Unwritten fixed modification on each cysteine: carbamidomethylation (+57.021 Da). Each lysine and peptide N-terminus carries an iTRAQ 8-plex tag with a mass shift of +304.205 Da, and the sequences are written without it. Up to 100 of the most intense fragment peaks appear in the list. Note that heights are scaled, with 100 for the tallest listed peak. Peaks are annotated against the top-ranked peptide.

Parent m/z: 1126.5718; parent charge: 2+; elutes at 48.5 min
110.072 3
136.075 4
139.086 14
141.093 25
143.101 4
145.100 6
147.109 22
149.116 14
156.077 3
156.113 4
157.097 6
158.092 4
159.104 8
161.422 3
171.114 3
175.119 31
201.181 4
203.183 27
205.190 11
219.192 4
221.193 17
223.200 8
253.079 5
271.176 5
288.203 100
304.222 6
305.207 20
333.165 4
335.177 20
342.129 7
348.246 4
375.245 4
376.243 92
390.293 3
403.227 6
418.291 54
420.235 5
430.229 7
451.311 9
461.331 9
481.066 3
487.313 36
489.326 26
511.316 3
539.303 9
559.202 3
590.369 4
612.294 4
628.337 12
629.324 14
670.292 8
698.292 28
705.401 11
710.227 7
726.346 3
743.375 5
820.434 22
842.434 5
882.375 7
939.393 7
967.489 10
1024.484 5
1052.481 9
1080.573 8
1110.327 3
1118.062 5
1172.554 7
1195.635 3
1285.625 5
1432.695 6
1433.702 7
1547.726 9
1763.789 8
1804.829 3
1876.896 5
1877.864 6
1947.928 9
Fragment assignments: 288.203 -> y2; 376.243 -> b1; 175.119 -> y1; 489.326 -> b2; 820.434 -> b5; 629.324 -> y5; 705.401 -> b4; 967.489 -> b6; 1947.928 -> b15-NH3; 461.331 -> a2; 1547.726 -> y13; 1080.573 -> b7; 1763.789 -> y15; 1172.554 -> y10; 1433.702 -> y12 M+1; 342.129 -> int PEN[+0.9840]; 1432.695 -> y12; 403.227 -> y3; 271.176 -> y2-NH3; 1285.625 -> y11; 842.434 -> y7; 1876.896 -> y16; 1118.062 -> prec-NH3++; 743.375 -> y6; 612.294 -> y5-NH3; 158.092 -> y1-NH3; 590.369 -> b3; 726.346 -> y6-NH3
Call: AITDDFINSEVNPEN[+0.9840]IR
Est. probability: 99%
Modified residues: deamidation on N15 | Molecular formula: C90[13C]7H154N25[15N]O35 | Theoretical neutral mass: 2251.1275 Da | Precursor error: +0.7 ppm | Intensity explained: 47% | From protein: glutamate carboxypeptidase II (C7M84_003149, A0A423TNU3) | Protein's organism: Penaeus vannamei

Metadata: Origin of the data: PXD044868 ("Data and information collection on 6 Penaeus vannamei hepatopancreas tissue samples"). Sample origin: Penaeus vannamei. Sample conditions: material: hepatopancreas; treatment: white spot syndrome virus infection; time: 12 h post infection. Protein cleavage by trypsin. Mass spectrometer: Q Exactive HF.